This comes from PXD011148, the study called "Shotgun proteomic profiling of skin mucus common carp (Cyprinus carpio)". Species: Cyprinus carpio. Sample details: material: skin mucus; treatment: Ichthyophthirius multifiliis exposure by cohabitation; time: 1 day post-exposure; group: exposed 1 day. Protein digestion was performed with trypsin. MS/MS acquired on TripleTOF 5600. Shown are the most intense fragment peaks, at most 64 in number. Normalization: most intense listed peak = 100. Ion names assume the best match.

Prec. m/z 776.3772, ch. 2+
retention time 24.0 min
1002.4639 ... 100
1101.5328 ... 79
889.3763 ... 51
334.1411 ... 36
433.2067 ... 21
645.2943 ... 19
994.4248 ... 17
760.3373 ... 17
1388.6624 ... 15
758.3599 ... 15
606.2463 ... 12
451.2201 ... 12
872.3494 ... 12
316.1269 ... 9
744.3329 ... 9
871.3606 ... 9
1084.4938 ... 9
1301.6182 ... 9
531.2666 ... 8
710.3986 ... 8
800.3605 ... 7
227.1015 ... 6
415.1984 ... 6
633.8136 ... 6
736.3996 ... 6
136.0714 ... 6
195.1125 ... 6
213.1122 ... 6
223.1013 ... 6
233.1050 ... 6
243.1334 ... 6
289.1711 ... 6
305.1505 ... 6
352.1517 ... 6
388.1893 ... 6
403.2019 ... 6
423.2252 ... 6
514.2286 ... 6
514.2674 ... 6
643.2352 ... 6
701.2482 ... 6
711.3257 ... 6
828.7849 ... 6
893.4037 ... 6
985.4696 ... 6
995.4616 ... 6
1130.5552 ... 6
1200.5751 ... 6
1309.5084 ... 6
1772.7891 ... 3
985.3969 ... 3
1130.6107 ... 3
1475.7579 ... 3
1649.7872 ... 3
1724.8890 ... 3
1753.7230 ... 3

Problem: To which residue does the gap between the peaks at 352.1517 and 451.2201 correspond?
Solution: Difference 99.0684, in line with valine (V) (residue mass 99.0684).

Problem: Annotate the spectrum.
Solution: 403.20 (y_3), 531.27 (y_4), 760.34 (y_6), 889.38 (y_7), 1002.46 (y_8), 1101.53 (y_9), 1388.66 (y_12), 352.15 (b_3), 451.22 (b_4), 871.36 (y_7-H2O), 872.35 (y_7-NH3), 1084.49 (y_9-NH3), 334.14 (b_3-H2O), 433.21 (b_4-H2O), 423.23 (a_4), 243.13 (internal LE)

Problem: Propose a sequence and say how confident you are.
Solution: YSTVVLEDNQNNR
Match confidence: 0.99

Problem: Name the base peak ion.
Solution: The peak at m/z 1002.4639 is assigned to y_8, which represents the last 8 residues (LEDNQNNR), charge 1+.

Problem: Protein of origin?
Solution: Alpha-2-macroglobulin-like (LOC109096700, A0A9Q9X6C2), residues 160 to 172 (other genes whose proteins hold it: 1).

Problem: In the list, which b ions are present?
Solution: b3 and b4.